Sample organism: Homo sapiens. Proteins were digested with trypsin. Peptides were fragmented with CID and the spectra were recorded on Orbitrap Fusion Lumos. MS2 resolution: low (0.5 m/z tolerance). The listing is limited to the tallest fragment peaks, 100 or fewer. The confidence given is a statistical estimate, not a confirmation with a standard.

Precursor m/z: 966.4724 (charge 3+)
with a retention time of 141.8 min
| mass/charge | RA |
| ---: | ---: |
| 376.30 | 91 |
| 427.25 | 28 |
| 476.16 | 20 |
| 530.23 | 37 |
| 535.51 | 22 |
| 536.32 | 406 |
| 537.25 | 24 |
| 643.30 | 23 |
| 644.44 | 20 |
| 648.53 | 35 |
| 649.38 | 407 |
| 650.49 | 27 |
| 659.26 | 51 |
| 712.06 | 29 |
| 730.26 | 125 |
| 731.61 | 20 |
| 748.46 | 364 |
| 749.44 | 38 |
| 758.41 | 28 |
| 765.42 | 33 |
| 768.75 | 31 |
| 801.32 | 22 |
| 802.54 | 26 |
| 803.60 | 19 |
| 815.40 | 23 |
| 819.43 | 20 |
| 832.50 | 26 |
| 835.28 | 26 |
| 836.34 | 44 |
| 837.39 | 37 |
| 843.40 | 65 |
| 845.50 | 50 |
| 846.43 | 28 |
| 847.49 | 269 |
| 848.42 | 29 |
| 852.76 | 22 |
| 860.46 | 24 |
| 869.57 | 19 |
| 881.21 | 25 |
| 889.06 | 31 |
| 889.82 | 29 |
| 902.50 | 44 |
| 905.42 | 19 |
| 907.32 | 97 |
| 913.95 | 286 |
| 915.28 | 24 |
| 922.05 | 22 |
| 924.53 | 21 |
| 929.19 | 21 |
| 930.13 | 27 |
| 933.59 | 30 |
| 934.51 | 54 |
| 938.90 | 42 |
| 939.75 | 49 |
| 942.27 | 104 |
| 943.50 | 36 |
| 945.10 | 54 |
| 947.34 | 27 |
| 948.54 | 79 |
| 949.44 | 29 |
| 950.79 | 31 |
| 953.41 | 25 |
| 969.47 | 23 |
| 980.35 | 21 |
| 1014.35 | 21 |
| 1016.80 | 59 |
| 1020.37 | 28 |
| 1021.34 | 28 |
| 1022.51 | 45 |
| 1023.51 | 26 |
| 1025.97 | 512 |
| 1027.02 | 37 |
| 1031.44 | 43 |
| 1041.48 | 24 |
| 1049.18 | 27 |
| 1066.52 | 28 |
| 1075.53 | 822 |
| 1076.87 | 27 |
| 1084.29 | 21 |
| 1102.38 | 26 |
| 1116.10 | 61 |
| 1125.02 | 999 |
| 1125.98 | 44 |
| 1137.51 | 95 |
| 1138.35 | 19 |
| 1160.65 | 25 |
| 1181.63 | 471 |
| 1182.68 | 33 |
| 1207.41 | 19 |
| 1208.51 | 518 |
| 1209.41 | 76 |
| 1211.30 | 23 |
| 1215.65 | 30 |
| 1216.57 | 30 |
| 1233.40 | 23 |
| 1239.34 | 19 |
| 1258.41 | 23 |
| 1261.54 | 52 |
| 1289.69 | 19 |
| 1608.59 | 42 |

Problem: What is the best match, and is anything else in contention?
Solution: (+229.16)-M(+15.99)VC(+57.02)EAADDAPSSEEEAIVVLC(+57.02)K(+229.16)
Reliability: near certain
Close rivals: none found

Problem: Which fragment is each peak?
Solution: 376.30: y1, 536.32: y2, 537.25: y2+i, 649.38: y3, 650.49: y3+i, 748.46: y4, 749.44: y4+i, 765.42: b4, 836.34: b5, 845.50: y13(2+), 847.49: y5, 848.42: y5+i, 907.32: b6, 1025.97: b17(2+), 1075.53: b18(2+), 1125.02: b19(2+), 1137.51: b8, 1138.35: b8+i, 1160.65: y8, 1181.63: b20(2+), 1208.51: b9, 1209.41: b9+i, 1289.69: y9, 1608.59: b13